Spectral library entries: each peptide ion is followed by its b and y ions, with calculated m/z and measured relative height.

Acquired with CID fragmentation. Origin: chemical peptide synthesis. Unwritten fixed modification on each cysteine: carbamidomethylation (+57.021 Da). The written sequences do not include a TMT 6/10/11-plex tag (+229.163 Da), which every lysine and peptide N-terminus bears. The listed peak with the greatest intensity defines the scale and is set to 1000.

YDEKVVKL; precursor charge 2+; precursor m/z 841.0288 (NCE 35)
(393.234 40) (b1);
(489.360 230) (y2);
(497.784 10) (b4(2+));
(508.260 290) (b2);
(522.881 190) (y5(2+));
(547.318 40) (b5(2+));
(587.402 810) (y6(2+));
(588.428 280) (y3);
(596.853 50) (b6(2+));
(637.303 110) (b3);
(644.916 180) (y7(2+));
(687.497 60) (y4);
(775.482 1000) (b7(2+));
(994.561 100) (b4);
(1044.755 110) (y5);
(1093.629 140) (b5);
(1173.797 270) (y6);
(1192.698 170) (b6);
(1288.824 80) (y7)

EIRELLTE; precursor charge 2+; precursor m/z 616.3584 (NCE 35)
(249.108 311) (y2);
(359.213 433) (b1);
(362.192 44) (y3);
(379.224 444) (b4(2+));
(435.766 533) (b5(2+));
(472.297 189) (b2);
(475.276 22) (y4);
(492.308 822) (b6(2+));
(542.832 1000) (b7(2+));
(604.319 33) (y5);
(628.398 56) (b3);
(757.441 67) (b4);
(760.420 122) (y6);
(870.525 133) (b5);
(873.504 689) (y7);
(983.609 278) (b6);
(1084.656 44) (b7)

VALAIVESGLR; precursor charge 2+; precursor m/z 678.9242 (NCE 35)
(329.239 320) (b1);
(345.224 20) (y3);
(400.276 390) (b2);
(432.257 650) (y4);
(513.360 410) (b3);
(514.809 10) (y10(2+));
(561.299 80) (y5);
(584.397 540) (b4);
(660.367 200) (y6);
(697.481 610) (b5);
(773.452 300) (y7);
(796.549 370) (b6);
(844.489 520) (y8);
(925.592 560) (b7);
(957.573 410) (y9);
(1012.624 90) (b8);
(1028.610 1000) (y10);
(1069.646 70) (b9);
(1182.729 70) (b10)

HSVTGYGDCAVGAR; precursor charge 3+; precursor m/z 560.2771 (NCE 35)
(175.119 50) (y1);
(227.634 20) (b2(2+));
(246.156 60) (y2);
(277.168 90) (b3(2+));
(303.178 620) (y3);
(317.160 90) (y6(2+));
(327.692 220) (b4(2+));
(356.203 320) (b5(2+));
(367.229 80) (b1);
(374.674 40) (y7(2+));
(402.246 430) (y4);
(403.185 180) (y8(2+));
(437.735 530) (b6(2+));
(454.261 100) (b2);
(466.245 410) (b7(2+));
(473.283 390) (y5);
(484.716 250) (y9(2+));
(513.227 280) (y10(2+));
(523.759 490) (b8(2+));
(553.330 290) (b3);
(603.774 260) (b9(2+));
(633.314 370) (y6);
(639.293 430) (b10(2+));
(654.377 220) (b4);
(656.801 10) (y13(2+));
(688.827 780) (b11(2+));
(711.399 370) (b5);
(717.338 100) (b12(2+));
(748.341 340) (y7);
(752.856 100) (b13(2+));
(805.362 1000) (y8);
(874.462 160) (b6);
(931.484 40) (b7);
(968.425 110) (y9);
(1025.447 130) (y10);
(1046.510 40) (b8);
(1126.495 80) (y11)

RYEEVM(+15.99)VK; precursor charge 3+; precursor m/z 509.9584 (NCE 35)
(193.639 30) (b1(2+));
(238.176 20) (y2(2+));
(275.171 30) (b2(2+));
(311.693 90) (y3(2+));
(339.692 500) (b3(2+));
(361.228 60) (y4(2+));
(376.276 740) (y1);
(386.271 60) (b1);
(404.214 1000) (b4(2+));
(425.749 40) (y5(2+));
(453.748 480) (b5(2+));
(475.344 850) (y2);
(527.265 410) (b6(2+));
(549.335 30) (b2);
(571.802 20) (y7(2+));
(576.800 100) (b7(2+));
(622.380 250) (y3);
(678.377 150) (b3);
(721.448 130) (y4);
(807.420 70) (b4);
(850.491 70) (y5);
(906.488 80) (b5);
(979.533 10) (y6);
(1053.524 10) (b6)

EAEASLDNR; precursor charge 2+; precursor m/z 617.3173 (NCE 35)
(289.162 610) (y2);
(359.213 80) (b1);
(402.696 10) (y7(2+));
(404.189 10) (y3);
(430.250 40) (b2);
(517.273 10) (y4);
(559.292 170) (b3);
(604.305 20) (y5);
(630.330 70) (b4);
(675.342 100) (y6);
(717.362 90) (b5);
(804.385 30) (y7);
(830.446 50) (b6);
(875.422 80) (y8);
(945.473 1000) (b7);
(1059.516 50) (b8)

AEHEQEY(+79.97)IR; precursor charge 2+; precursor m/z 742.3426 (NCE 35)
(288.203 60) (y2);
(301.207 350) (b1);
(412.709 100) (b5(2+));
(430.250 960) (b2);
(477.230 150) (b6(2+));
(527.721 30) (y7(2+));
(531.233 640) (y3);
(567.309 590) (b3);
(592.243 40) (y8(2+));
(598.745 700) (b7(2+));
(655.287 210) (b8(2+));
(660.275 220) (y4);
(696.351 910) (b4);
(788.334 40) (y5);
(824.410 320) (b5);
(917.376 100) (y6);
(953.453 600) (b6);
(1054.435 1000) (y7);
(1183.478 120) (y8);
(1196.482 170) (b7);
(1309.566 370) (b8)

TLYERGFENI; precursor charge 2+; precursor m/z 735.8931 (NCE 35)
(331.218 60) (b1);
(432.714 10) (y7(2+));
(444.302 80) (b2);
(446.758 70) (b5(2+));
(475.269 20) (b6(2+));
(548.803 60) (b7(2+));
(579.277 30) (y5);
(607.365 120) (b3);
(613.324 520) (b8(2+));
(670.346 1000) (b9(2+));
(864.421 40) (y7);
(892.509 30) (b5);
(1027.484 100) (y8);
(1096.599 10) (b7);
(1140.568 120) (y9);
(1225.641 30) (b8)

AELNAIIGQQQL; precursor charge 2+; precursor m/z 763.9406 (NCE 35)
(260.160 40) (y2);
(301.207 10) (b1);
(388.219 90) (y3);
(430.250 20) (b2);
(516.278 20) (y4);
(543.334 40) (b3);
(573.299 520) (y5);
(657.377 50) (b4);
(686.383 550) (y6);
(728.414 120) (b5);
(799.467 90) (y7);
(841.498 720) (b6);
(870.504 40) (y8);
(954.582 1000) (b7);
(984.547 30) (y9);
(1011.604 60) (b8);
(1097.631 10) (y10);
(1139.662 230) (b9);
(1226.674 10) (y11);
(1267.721 140) (b10)

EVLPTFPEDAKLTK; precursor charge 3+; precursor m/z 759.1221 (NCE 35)
(359.213 150) (b1);
(376.276 50) (y1);
(458.281 250) (b2);
(474.336 30) (y4(2+));
(477.323 90) (y2);
(509.855 1000) (y5(2+));
(567.368 160) (y6(2+));
(571.365 460) (b3);
(590.407 100) (y3);
(668.418 10) (b4);
(680.416 350) (y8(2+));
(769.466 30) (b5);
(804.474 40) (y10(2+));
(843.479 160) (b11(2+));
(853.000 570) (y11(2+));
(900.021 80) (b12(2+));
(909.542 240) (y12(2+));
(916.534 90) (b6);
(947.665 20) (y4);
(950.545 70) (b13(2+));
(959.077 90) (y13(2+));
(1018.703 50) (y5);
(1133.729 20) (y6);
(1142.630 40) (b8);
(1257.656 220) (b9);
(1359.825 70) (y8);
(1704.994 20) (y11)